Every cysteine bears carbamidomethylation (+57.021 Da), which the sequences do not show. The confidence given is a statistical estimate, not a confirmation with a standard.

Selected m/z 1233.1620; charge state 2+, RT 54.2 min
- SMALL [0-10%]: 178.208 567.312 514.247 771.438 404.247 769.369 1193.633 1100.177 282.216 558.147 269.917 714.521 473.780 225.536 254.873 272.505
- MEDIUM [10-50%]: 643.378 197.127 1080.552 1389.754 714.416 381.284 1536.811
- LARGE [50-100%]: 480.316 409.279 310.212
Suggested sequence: (+26)-IGIVAYAGSAFPVLPITSDYSVAK
Estimated probability: 90%
Monoisotopic mass: 2464.3254 Da; Explained intensity: 90%; Cleavages seen: 14 of 23; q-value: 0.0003; Protein match: BatB-like protein (Fjoh_0720, A5FM12); Order not shown by the fragments: I1-G2, S9-A10, P12-V13, P15-T17, S18-D19, S21-K24
Labelled peaks: 197.127 [b2], 282.216 [a3], 310.212 [b3], 381.284 [a4], 404.247 [y4], 409.279 [b4], 480.316 [b5], 514.247 [PITSD internal], 567.312 [y5], 643.378 [b6], 714.416 [b7], 769.369 [y7], 771.438 [b8], 1080.552 [y10], 1193.633 [y11], 1389.754 [y13], 1536.811 [y14]

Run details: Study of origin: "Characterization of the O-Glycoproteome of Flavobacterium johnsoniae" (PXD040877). The sample originates from Flavobacterium johnsoniae UW101. Sample conditions: strain: UW101; material: soluble fraction; extract: SDS-PAGE gel bands, trypsin digest. Proteins were proteolysed with trypsin. The measurements were made on Orbitrap Fusion Lumos.